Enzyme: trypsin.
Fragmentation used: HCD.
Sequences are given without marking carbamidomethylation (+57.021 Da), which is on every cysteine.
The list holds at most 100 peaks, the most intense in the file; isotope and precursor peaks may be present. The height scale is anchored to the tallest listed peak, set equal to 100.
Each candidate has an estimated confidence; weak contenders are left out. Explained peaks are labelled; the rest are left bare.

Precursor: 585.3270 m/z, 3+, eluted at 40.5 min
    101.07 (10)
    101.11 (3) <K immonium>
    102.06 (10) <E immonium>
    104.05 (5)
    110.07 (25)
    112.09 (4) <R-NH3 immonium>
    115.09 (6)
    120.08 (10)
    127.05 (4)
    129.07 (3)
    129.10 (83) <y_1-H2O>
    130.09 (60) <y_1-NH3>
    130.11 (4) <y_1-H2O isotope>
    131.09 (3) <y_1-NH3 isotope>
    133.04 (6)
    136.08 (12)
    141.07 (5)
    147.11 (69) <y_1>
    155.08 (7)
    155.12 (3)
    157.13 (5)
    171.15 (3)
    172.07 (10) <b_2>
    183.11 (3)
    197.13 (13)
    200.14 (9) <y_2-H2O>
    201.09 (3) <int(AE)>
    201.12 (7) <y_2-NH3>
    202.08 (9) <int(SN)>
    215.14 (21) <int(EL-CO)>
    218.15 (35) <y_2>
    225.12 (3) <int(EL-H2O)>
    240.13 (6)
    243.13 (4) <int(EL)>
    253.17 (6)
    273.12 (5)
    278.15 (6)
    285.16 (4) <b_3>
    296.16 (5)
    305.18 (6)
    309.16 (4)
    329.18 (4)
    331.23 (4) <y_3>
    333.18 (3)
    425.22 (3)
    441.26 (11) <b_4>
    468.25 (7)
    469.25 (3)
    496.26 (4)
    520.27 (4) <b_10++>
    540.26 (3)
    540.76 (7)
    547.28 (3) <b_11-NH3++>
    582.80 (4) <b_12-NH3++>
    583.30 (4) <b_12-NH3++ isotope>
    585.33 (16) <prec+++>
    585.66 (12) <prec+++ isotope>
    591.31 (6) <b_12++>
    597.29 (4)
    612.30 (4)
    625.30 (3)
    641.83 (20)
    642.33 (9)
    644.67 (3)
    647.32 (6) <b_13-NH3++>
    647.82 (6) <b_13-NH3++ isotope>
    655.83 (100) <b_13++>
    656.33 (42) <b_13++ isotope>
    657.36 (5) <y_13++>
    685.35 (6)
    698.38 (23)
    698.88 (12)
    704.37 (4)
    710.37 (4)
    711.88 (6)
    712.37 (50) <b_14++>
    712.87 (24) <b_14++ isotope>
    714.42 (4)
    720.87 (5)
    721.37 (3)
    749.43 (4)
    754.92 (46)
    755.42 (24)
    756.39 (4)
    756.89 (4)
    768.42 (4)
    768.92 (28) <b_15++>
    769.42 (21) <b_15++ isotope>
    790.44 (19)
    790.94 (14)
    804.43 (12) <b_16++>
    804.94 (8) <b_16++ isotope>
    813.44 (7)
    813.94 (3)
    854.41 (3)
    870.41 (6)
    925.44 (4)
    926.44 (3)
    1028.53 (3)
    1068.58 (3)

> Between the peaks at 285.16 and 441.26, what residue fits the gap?
With a residue mass of 156.10, arginine (R) matches the gap of 156.10.

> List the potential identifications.
GNLRPSNSGRAAELLAK
Confidence: 99%

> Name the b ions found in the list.
b2, b3, b4, b10, b12, b13, b14, b15 and b16.